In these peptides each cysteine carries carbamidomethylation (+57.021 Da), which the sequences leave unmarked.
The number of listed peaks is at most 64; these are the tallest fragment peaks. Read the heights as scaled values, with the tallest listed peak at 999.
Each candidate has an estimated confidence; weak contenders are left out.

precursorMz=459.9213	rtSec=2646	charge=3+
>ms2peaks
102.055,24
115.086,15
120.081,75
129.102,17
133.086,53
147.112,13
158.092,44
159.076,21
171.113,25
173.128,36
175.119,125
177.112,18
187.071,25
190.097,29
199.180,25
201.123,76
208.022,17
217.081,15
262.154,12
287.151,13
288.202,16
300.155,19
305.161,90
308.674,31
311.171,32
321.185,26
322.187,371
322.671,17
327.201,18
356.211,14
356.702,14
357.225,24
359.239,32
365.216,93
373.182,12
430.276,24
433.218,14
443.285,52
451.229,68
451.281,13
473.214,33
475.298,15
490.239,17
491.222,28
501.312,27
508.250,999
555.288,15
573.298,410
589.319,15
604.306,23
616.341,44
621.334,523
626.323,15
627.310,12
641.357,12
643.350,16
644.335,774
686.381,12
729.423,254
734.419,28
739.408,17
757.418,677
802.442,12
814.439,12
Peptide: SLRTDALLGEFR
P(correct): 0.99
Mods: none; Error: +0.6 ppm; Explained intensity: 88%; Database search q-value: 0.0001; Organism: Homo sapiens; Neutral mass: 1376.742 Da; Order not fixed by the main ion series: S1-L2, T4-D5
Annotated peaks: 102.055 -> E immonium | 120.081 -> F immonium | 158.092 -> y1-NH3 | 159.076 -> int DA-CO | 171.113 -> int LG | 173.128 -> a2 | 175.119 -> y1 | 187.071 -> int DA | 201.123 -> b2 | 217.081 -> int TD | 287.151 -> b5(2+) | 300.155 -> int DAL | 305.161 -> y2-NH3 | 311.171 -> y5(2+) | 322.187 -> y2 | 322.671 -> b6(2+) | 357.225 -> b3 | 373.182 -> int RTD | 433.218 -> y3-H2O | 451.229 -> y3 | 490.239 -> y4-H2O | 491.222 -> y4-NH3 | 508.250 -> y4 | 555.288 -> b5-H2O | 573.298 -> b5 | 589.319 -> y10(2+) | 604.306 -> y5-NH3 | 616.341 -> a6 | 621.334 -> y5 | 626.323 -> b6-H2O | 627.310 -> b6-NH3 | 644.335 -> b6 | 729.423 -> a7 | 734.419 -> y6 | 739.408 -> b7-H2O | 757.418 -> b7

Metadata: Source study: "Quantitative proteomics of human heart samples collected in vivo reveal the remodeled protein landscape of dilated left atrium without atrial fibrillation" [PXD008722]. Species sampled: Homo sapiens. Sample conditions: material: right atrium biopsy; clinical group: mitral valve regurgitation; fraction: 10. Proteins were digested with trypsin. Instrument: Q Exactive; fragmentation: HCD.